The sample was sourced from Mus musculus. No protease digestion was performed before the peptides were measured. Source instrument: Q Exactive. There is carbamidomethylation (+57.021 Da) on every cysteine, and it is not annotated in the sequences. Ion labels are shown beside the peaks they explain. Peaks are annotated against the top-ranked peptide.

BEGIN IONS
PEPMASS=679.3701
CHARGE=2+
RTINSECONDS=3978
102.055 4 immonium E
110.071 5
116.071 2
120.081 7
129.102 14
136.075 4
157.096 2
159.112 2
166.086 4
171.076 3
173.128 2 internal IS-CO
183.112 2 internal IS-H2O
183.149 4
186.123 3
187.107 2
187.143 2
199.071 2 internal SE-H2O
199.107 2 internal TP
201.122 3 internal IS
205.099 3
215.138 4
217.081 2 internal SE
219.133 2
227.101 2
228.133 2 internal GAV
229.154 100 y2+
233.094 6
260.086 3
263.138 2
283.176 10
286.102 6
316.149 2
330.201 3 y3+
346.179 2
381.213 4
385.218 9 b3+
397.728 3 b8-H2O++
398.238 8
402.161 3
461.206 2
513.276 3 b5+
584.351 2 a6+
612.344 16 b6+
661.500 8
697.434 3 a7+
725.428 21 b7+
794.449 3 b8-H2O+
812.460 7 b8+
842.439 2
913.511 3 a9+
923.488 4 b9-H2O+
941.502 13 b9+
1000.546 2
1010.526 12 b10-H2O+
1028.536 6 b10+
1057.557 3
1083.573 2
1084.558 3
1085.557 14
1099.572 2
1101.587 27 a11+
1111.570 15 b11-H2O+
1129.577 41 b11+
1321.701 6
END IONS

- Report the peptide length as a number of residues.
  The peptide is 13 residues long.

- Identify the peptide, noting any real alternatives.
  RIDGAVISESTPI
Reliability: near certain